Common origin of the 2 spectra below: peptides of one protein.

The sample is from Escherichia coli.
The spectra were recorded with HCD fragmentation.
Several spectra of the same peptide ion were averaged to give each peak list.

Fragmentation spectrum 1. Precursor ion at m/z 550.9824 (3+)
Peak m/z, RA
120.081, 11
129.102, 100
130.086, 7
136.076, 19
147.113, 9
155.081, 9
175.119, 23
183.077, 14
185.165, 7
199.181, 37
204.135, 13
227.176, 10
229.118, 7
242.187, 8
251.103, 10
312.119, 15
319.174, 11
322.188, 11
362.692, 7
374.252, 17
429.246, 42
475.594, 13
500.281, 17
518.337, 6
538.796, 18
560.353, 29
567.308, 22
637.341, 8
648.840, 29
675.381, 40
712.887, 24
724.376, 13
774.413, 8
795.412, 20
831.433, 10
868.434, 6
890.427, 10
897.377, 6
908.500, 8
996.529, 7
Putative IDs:
1. LLKYGPALASHAPQGK - 0.99
Peak identities: {"147.113": "y1", "204.135": "y2", "429.246": "y4", "500.281": "y5", "637.341": "y6", "319.174": "y6++", "724.376": "y7", "362.692": "y7++", "795.412": "y8", "908.500": "y9", "538.796": "y11++", "567.308": "y12++", "648.840": "y13++", "712.887": "y14++", "475.594": "y14+++", "227.176": "b2", "518.337": "b4", "129.102": "y1-H2O", "130.086": "y1-NH3", "199.181": "a2", "155.081": "GP internal", "242.187": "LK internal", "136.076": "imm(Y)"}

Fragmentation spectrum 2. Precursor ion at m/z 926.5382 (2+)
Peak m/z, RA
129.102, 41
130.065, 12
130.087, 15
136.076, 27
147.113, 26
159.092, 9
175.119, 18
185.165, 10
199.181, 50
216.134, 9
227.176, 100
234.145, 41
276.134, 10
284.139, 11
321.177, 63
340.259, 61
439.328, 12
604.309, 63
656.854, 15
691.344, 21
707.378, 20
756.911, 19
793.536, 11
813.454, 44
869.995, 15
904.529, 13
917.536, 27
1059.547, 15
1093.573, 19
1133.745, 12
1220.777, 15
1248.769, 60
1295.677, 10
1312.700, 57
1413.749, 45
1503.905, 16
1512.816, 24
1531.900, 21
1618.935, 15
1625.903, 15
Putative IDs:
1. LLLVTPRPGTISPWSSK - 0.99
Peak identities: {"147.113": "y1", "234.145": "y2", "321.177": "y3", "604.309": "y5", "691.344": "y6", "1059.547": "y10", "1312.700": "y12", "656.854": "y12++", "1413.749": "y13", "707.378": "y13++", "1512.816": "y14", "756.911": "y14++", "1625.903": "y15", "813.454": "y15++", "869.995": "y16++", "227.176": "b2", "340.259": "b3", "439.328": "b4", "793.536": "b7", "1248.769": "b12", "1531.900": "b14", "1618.935": "b15", "129.102": "y1-H2O", "130.087": "y1-NH3", "216.134": "y2-H2O", "1295.677": "y12-NH3", "199.181": "a2", "1220.777": "a12", "1503.905": "a14", "917.536": "precursor-H2O++", "284.139": "PW internal", "159.092": "imm(W)"}

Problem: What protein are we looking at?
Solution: Phosphoribosylformylglycinamidine synthase (purL, P15254).

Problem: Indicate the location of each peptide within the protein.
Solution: LLKYGPALASHAPQGK (58-73), LLLVTPRPGTISPWSSK (74-90).

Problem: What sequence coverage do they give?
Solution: They cover 33 of 1295 residues (3%).